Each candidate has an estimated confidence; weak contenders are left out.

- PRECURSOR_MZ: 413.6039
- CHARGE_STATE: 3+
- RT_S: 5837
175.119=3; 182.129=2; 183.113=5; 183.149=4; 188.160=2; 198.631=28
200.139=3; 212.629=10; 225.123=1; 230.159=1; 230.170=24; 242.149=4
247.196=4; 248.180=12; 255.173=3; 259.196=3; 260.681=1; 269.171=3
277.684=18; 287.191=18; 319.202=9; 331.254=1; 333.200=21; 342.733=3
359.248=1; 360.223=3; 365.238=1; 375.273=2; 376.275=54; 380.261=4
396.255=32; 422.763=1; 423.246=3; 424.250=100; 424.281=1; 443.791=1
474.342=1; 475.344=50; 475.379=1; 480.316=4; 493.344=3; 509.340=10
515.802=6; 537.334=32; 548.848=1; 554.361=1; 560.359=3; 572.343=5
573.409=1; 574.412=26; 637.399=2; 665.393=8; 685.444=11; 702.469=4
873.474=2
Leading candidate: [+229.1629]-GHLQVVK[+229.1629]
Estimated confidence: 0.99
Modifications: a TMT 6/10/11-plex tag on the N-terminus and a TMT 6/10/11-plex tag on K7
Elemental formula: C51[13C]8H101N13[15N]2O13
Precursor mass error: -1.1 ppm
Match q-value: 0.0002
Protein match: E3 ubiquitin-protein ligase MIB1 (MIB1, Q86YT6)
Neutral mass: 1237.790 Da
What each peak is: 424.250 is b2 | 376.275 is y1 | 475.344 is y2 | 396.255 is a2 | 537.334 is b3 | 574.412 is y3 | 230.170 is tag ion | 333.200 is b4^2 | 287.191 is b1 | 685.444 is y4-NH3 | 509.340 is a3 | 212.629 is b2^2 | 665.393 is b4 | 702.469 is y4 | 242.149 is int(LQ) | 259.196 is a1 | 269.171 is b3^2 | 637.399 is a4 | 359.248 is y1-NH3

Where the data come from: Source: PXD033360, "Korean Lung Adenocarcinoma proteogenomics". Organism: Homo sapiens. Digestion was done with trypsin. Measured on Q Exactive (HCD).